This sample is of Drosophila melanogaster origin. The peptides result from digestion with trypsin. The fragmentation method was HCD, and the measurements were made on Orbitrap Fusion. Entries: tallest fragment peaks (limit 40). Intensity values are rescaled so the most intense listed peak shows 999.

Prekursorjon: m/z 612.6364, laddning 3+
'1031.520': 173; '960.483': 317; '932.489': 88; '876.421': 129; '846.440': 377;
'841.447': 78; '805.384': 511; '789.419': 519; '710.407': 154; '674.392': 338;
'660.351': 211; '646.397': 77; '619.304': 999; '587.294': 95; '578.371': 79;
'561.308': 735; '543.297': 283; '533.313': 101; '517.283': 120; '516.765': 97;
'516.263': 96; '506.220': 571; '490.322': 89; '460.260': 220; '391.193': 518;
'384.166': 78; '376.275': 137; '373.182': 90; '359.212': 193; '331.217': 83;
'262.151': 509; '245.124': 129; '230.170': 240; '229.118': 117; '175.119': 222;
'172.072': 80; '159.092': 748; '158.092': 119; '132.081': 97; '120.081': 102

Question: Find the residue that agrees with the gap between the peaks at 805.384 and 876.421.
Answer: The distance between the peaks is 71.037, which fits the residue mass of alanine (A), 71.037.

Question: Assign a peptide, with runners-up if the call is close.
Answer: (tmt)-ETTLDGNAWLDESR (prob. 99%)

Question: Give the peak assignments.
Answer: y5 619.304; immonium W 159.092; b3 561.308; y4 506.220; b5 789.419; y3 391.193; y6 805.384; y2 262.151; b6 846.440; b4 674.392; b7 960.483; b3-H2O 543.297; cleaved tag 230.170; y1 175.119; b2 460.260; b1 359.212; b8 1031.520; y2-NH3 245.124; y7 876.421; y1-NH3 158.092; int. LD 229.118; a3 533.313; y3-H2O 373.182; a7 932.489; a1 331.217; int. GN 172.072; a4 646.397

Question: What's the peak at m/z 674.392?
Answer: The peak at m/z 674.392 belongs to b4, i.e. the first 4 residues (ETTL), charge 1+.